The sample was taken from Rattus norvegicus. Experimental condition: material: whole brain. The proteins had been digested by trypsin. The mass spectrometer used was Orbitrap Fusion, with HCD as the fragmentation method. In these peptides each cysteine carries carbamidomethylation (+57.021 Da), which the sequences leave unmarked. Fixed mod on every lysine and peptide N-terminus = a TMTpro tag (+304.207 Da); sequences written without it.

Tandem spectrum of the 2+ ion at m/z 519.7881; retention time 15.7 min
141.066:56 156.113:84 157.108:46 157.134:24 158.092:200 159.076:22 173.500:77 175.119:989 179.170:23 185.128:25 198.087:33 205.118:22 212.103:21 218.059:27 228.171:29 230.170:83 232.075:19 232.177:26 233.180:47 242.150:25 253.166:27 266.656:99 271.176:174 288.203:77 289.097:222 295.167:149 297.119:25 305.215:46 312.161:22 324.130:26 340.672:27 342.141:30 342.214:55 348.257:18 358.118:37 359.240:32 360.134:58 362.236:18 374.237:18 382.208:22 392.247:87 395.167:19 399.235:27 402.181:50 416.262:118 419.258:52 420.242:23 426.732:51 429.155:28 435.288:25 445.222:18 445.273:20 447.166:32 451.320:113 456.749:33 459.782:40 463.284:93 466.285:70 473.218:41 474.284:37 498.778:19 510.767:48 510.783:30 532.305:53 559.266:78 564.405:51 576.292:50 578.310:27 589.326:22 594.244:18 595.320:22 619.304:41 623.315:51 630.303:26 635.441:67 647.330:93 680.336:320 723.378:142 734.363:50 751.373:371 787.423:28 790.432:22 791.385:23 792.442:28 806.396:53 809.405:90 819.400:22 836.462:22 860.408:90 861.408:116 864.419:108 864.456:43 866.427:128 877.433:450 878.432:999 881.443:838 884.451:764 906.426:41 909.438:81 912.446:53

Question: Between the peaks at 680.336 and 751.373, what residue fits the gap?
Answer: Subtraction gives 71.037, which matches the residue mass of alanine (A) (71.037).

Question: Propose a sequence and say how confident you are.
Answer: SACGALR, probability 0.99

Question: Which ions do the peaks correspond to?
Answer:
mz,ion
175.119,y1
751.373,b5
680.336,b4
289.097,int(ACG)
158.092,y1-NH3
271.176,y2-NH3
723.378,a5
416.262,y4
463.284,b2
647.330,y6
392.247,b1
559.266,y5-NH3
288.203,y2
360.134,int(ACGA)
342.214,y3-NH3
623.315,b3
402.181,int(CGAL)
576.292,y5
305.215,whole tag
157.108,y1-H2O
864.456,b6
359.240,y3
510.783,p-H2O²⁺
399.235,y4-NH3
630.303,y6-NH3
435.288,a2
242.150,int(GAL)
836.462,a6
595.320,a3
445.273,b2-H2O